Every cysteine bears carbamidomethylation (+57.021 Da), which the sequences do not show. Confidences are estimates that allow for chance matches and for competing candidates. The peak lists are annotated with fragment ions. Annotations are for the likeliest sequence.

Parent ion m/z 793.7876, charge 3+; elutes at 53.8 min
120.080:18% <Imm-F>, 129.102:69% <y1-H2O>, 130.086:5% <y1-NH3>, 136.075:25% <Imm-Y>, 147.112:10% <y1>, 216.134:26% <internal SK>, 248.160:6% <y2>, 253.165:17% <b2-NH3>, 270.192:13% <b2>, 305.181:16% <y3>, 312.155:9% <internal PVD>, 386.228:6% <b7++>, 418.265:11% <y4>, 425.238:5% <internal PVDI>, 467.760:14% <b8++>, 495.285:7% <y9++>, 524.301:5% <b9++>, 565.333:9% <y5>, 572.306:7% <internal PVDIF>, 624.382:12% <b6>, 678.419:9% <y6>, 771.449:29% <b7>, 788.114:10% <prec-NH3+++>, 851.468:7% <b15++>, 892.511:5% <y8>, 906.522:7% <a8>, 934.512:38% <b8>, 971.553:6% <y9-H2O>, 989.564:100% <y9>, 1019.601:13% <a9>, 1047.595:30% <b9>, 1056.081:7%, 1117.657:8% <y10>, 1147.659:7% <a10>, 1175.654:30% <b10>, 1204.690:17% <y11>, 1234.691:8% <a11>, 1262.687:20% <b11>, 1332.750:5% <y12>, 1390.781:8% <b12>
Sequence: LRPGTVFYLQSKPVDIFLGTK (prob. 99%)
Chemical formula: C113H179N27O29; Calculated mass: 2378.3362 Da; Precursor error: +2.0 ppm; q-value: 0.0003

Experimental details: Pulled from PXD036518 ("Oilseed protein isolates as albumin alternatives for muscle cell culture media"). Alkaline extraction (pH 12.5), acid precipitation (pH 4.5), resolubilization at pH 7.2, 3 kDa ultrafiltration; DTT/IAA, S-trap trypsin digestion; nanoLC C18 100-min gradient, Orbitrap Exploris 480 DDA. Conditions of this sample: organism: Brassica napus; material: rapeseed protein isolate; extract: alkaline extraction, acid precipitation, soluble at pH 7.2, ultrafiltration 3 kDa. Digestion: trypsin. Acquisition: HCD on Orbitrap Exploris 480.